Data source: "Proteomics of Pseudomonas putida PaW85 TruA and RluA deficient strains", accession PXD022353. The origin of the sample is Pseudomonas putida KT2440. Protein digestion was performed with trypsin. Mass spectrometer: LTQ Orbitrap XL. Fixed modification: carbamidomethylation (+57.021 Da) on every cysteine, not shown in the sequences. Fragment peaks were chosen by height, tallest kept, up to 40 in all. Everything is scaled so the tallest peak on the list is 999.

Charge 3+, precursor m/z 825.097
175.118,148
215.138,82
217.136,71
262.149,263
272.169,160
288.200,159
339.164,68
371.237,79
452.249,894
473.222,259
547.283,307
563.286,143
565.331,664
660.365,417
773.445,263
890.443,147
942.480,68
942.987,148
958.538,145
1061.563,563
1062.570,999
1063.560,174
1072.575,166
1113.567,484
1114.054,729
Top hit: GKLFVEHGQEIYNGQIIGLN(deam)SR
Estimated confidence: 0.85
Modifications: deamidation on N20 | Intensity explained: 24% | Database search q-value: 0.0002 | Protein: Large ribosomal subunit assembly factor BipA (typA, Q88CY5) | Residues: 508-529 | Observed mass: 2472.269 Da | Stretches of unproven order: G1-E10, I11-Y12, G14-Q15, G18-N20
Ions assigned:
- y1+, 175.12
- y2+, 262.15
- y5+, 547.28
- b10++, 563.29
- y6+, 660.37
- y7+, 773.45
- y9+, 958.54
- y10+, 1072.58